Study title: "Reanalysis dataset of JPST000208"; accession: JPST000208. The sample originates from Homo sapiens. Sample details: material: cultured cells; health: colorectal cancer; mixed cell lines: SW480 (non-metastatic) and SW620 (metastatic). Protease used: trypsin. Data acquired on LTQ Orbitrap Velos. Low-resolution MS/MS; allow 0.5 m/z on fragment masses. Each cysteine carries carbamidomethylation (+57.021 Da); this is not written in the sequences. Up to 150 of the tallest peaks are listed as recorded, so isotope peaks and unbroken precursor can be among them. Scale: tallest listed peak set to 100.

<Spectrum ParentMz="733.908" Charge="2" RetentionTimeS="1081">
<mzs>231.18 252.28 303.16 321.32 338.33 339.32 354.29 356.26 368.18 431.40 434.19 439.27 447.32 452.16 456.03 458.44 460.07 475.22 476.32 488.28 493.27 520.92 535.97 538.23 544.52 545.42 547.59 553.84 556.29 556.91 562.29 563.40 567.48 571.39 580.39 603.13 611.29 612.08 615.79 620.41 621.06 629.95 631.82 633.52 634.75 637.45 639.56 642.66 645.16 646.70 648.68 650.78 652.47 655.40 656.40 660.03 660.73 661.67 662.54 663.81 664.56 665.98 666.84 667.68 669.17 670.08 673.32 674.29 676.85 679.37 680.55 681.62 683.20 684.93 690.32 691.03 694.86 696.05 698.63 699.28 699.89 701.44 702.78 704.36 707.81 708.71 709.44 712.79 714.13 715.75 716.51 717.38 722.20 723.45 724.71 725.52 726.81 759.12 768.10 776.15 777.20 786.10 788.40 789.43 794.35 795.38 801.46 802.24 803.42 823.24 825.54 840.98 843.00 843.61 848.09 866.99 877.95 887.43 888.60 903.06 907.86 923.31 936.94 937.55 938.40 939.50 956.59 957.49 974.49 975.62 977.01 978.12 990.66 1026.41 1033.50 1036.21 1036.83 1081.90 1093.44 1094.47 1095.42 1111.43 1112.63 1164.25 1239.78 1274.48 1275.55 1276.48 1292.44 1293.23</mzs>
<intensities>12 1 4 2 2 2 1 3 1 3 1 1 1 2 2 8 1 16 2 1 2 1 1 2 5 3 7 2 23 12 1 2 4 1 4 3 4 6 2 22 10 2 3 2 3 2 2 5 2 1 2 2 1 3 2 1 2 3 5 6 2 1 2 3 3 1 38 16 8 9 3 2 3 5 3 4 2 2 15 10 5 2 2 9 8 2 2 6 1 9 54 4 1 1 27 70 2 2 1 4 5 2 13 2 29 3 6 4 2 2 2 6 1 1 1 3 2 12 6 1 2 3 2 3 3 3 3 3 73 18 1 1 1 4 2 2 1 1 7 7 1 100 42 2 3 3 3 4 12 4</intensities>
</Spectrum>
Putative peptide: NLKHSVDELQKR
Chance of being right: 99%
Modified residues: none
Formula: C62H107N21O20
Bond coverage: 9 of 11
Species: Homo sapiens
Fragment ions: 303.16 y2+; 356.26 b3+; 475.22 b4-H2O+; 493.27 b4+; 556.29 y9++; 580.39 b5+; 620.41 y10++; 655.40 y5-H2O+; 673.32 y5+; 674.29 y5+ iso1; 676.85 y11++; 679.37 b6+; 680.55 b6+ iso1; 724.71 prec-H2O++; 788.40 y6+; 789.43 y6+ iso1; 794.35 b7+; 795.38 b7+ iso1; 887.43 y7+; 888.60 y7+ iso1; 923.31 b8+; 957.49 y8-NH3+; 974.49 y8+; 975.62 y8+ iso1; 1093.44 y9-H2O+; 1094.47 y9-NH3+; 1095.42 y9-NH3+ iso1; 1111.43 y9+; 1112.63 y9+ iso1; 1275.55 b11-NH3+